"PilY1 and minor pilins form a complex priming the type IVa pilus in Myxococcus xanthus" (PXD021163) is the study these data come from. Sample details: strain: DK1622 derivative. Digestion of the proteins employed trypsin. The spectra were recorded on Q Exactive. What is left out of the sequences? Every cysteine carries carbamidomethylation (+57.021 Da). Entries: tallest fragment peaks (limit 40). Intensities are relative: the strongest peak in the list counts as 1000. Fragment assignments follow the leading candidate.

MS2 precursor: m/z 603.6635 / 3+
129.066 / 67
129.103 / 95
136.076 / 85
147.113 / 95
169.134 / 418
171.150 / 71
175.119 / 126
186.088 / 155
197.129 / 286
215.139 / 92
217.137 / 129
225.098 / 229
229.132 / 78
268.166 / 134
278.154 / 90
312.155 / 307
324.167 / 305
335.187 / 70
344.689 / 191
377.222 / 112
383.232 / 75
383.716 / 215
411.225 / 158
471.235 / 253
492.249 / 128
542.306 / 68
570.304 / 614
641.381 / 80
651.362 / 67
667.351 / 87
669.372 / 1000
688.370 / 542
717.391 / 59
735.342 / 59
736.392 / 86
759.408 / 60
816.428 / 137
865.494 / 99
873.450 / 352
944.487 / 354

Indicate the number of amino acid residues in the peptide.
18 amino acid residues.

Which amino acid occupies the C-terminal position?
K, lysine.

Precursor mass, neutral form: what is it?
Taking the proton mass 1.00728 off the m/z and then multiplying by 3 gives 1807.969 Da.

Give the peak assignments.
147.11 (y1 +K) | 278.15 (y2 +M) | 377.22 (y3 +V) | 492.25 (y4 +D) | 688.37 (y6 +PV) | 344.69 (y6++) | 759.41 (y7 +A) | 816.43 (y8 +G) | 873.45 (y9 +G) | 944.49 (y10 +A) | 225.10 (b2 +SH) | 324.17 (b3 +V) | 471.24 (b4 +F) | 570.30 (b5 +V) | 669.37 (b6 +V) | 335.19 (b6++) | 383.72 (b7++ +P) | 865.49 (b8 +V) | 129.10 (y1-H2O) | 651.36 (b6-H2O) | 542.31 (a5) | 641.38 (a6) | 129.07 (int AG) | 169.13 (int VP-CO) | 186.09 (int AGG) | 197.13 (int VP) | 268.17 (int PVA) | 312.16 (int PVD) | 411.23 (int PVDV)

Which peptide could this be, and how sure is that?
  SHVFVVPVAGGAPVDVMK (near certain)